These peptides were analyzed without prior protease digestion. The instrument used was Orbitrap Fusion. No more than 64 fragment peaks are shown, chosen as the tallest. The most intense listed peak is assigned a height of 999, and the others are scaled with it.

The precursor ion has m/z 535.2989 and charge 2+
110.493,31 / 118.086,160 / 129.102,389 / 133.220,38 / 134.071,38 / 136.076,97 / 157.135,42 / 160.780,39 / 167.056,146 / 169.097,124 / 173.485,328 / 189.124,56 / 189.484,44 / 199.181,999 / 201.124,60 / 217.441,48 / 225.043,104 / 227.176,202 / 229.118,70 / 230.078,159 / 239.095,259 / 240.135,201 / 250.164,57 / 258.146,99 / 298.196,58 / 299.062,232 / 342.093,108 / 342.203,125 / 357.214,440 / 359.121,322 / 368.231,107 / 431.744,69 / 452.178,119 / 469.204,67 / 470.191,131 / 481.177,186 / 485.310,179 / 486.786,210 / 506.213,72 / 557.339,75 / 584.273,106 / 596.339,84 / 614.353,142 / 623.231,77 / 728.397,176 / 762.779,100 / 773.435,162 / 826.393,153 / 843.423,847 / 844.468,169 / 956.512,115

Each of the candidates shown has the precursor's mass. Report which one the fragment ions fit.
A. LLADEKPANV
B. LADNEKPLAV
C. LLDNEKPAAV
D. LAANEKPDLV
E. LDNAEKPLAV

Chosen: C (LLDNEKPAAV). b and y ions that find a matching peak: 4 for A, 3 for B, 10 for C, 2 for D and 4 for E.

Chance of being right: 0.99
Fragment annotation: 118.086 [y1] | 169.097 [internal-PA] | 189.124 [y2] | 199.181 [a2] | 201.124 [internal-LD-CO] | 227.176 [b2] | 229.118 [internal-LD] | 230.078 [internal-DN] | 240.135 [internal-PAA] | 258.146 [internal-EK] | 342.203 [b3] | 357.214 [y4] | 359.121 [internal-DNE] | 368.231 [internal-KPAA] | 485.310 [y5] | 596.339 [y6-H2O] | 614.353 [y6] | 728.397 [y7] | 826.393 [y8-NH3] | 843.423 [y8] | 956.512 [y9]